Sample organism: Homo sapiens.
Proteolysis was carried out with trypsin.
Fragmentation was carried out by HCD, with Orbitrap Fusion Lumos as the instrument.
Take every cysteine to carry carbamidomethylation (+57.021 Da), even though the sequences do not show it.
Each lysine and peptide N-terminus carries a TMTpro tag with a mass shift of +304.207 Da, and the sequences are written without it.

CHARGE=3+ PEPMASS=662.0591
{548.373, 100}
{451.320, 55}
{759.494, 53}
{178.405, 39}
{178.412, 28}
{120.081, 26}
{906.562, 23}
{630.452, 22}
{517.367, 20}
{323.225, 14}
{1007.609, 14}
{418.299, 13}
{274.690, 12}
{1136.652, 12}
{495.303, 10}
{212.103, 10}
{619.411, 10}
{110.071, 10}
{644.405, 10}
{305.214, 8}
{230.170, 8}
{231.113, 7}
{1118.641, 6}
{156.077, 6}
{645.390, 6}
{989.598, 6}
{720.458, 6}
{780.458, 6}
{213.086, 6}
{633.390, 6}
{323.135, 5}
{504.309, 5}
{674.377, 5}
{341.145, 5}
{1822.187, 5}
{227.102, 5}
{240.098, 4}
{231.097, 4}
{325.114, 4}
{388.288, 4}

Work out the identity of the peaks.
451.320 y1 +K; 548.373 y2 +P; 274.690 y2 2+; 619.411 y3 +A; 720.458 y4 +T; 418.299 b1 +L; 517.367 b2 +V; 630.452 b3 +I; 759.494 b4 +E; 906.562 b5 +F; 1007.609 b6 +T; 1136.652 b7 +E; 989.598 b6-H2O; 1118.641 b7-H2O; 213.086 int. TE-H2O; 231.097 int. TE; 120.081 immonium F; 305.214 tag ion

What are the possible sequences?
- LVIEFTEQTAPK (prob. 99%)